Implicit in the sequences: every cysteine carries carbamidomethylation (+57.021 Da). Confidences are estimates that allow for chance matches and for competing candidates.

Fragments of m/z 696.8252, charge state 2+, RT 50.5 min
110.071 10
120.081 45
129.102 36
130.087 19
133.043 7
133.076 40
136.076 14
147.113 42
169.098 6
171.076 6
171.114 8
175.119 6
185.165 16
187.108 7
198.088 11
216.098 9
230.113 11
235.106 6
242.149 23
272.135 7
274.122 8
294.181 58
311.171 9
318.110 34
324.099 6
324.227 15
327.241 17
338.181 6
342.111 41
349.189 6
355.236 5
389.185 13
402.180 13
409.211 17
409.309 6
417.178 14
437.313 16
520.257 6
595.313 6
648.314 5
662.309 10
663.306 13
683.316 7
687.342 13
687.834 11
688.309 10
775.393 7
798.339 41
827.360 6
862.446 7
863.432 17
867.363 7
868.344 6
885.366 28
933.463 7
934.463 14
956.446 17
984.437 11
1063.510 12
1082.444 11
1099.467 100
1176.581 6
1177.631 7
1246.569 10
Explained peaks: 147.113 y1; 294.181 y2; 409.211 y3; 595.313 y5; 272.135 b2; 520.257 b4; 683.316 b5; 798.339 b6; 885.366 b7; 984.437 b8; 1099.467 b9; 129.102 y1-H2O; 130.087 y1-NH3; 956.446 y8-H2O; 402.180 b3-NH3; 867.363 b7-H2O; 868.344 b7-NH3; 1082.444 b9-NH3; 688.309 precursor-NH3^2; 169.098 internal SV-H2O; 187.108 internal SV; 120.081 imm F; 136.076 imm Y
Candidates:
* RDFTYDSVDFK 99%
Formula: C63H89N15O21; Error: +0.1 ppm; Matched intensity: 51%; Bonds covered: 8 of 10; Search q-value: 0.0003; Protein match: Maltase-glucoamylase (MGAM, O43451); Residues: 421-431; Organism: Homo sapiens; Observed mass: 1391.636 Da; Order taken from the database: R1-D2, F3-T4

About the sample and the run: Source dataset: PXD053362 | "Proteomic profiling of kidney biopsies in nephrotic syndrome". This one is from Homo sapiens. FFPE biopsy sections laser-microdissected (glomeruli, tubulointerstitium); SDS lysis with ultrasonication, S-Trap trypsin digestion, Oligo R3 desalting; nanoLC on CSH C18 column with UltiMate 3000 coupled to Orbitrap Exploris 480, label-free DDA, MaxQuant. Proteins were subjected to digestion with trypsin. Instrument: Orbitrap Exploris 480; fragmentation: HCD.